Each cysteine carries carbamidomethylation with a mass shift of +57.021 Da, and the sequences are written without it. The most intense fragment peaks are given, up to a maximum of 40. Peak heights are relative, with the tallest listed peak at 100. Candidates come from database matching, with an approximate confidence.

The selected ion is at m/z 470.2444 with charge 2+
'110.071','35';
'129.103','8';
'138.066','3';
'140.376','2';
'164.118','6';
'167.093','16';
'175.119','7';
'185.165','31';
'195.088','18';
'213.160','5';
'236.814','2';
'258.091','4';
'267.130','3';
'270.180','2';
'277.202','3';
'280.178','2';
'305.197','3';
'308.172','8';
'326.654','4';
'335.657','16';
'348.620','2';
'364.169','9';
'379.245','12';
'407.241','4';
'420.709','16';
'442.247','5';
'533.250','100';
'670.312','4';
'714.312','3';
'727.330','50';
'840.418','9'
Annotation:
* 110.07 = H immonium
* 167.09 = internal-GH-CO
* 175.12 = y1
* 185.17 = a2
* 195.09 = internal-GH
* 213.16 = b2
* 258.09 = internal-PC
* 267.13 = y4++
* 270.18 = b3
* 308.17 = internal-LGH
* 326.65 = y5-H2O++
* 335.66 = y5++
* 364.17 = y6++
* 379.25 = a4
* 407.24 = b4
* 420.71 = y7++
* 533.25 = y4
* 670.31 = y5
* 727.33 = y6
* 840.42 = y7
Assignment: VLGHPCTR
Match confidence: 99%
Cleavages seen: 5 of 7
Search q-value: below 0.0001
Precursor neutral mass: 938.474 Da
Order taken from the database: P5-T7

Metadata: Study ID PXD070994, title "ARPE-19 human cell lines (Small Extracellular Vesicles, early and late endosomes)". The sample was obtained from Homo sapiens. Digestion of the proteins employed trypsin. Measured on Q Exactive HF.